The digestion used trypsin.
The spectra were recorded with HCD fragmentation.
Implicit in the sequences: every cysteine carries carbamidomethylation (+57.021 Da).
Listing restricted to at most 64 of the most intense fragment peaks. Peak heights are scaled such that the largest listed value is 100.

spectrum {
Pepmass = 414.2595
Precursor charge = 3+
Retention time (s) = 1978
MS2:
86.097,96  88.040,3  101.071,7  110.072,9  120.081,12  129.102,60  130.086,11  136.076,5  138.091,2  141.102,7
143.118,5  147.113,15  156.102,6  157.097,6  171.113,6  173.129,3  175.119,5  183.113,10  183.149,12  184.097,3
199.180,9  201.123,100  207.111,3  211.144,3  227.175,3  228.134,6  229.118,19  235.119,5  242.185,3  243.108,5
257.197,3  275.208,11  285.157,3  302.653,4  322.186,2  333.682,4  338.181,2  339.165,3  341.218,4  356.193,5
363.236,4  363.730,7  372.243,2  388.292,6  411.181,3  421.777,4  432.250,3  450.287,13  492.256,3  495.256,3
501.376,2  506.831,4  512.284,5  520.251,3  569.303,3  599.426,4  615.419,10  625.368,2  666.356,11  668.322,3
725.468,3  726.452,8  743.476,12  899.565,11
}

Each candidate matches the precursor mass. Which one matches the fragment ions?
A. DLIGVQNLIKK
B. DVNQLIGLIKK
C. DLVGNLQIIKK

The answer is A, DLIGVQNLIKK. b and y ion matches: 12 for A, 4 for B and 6 for C.

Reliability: confident
Labelled peaks:
201.123 a(2)
86.097 imm. L/I
129.102 y(1)-H2O
229.118 b(2)
147.113 y(1)
450.287 y(8) 2+
743.476 y(6)
275.208 y(2)
130.086 y(1)-NH3
899.565 y(8)
615.419 y(5)
199.180 int LI-CO
726.452 y(6)-NH3
101.071 imm. Q
363.730 y(6)-NH3 2+
228.134 int VQ
171.113 int IG
157.097 int GV
388.292 y(3)
143.118 int IG-CO
356.193 int QNL
243.108 int QN
506.831 y(9) 2+
341.218 int NLI
421.777 y(7) 2+
242.185 int IK
88.040 a(1)
285.157 int GVQ
227.175 int LI
257.197 y(2)-H2O
501.376 y(4)
372.243 y(6) 2+
Probable second peptide in the scan: CLHSIGLPLPHEGVK, charge 4, m/z 414.98; its peaks: b(3) 411.181, y(5) 569.303, y(6) 666.356, b(6) 668.322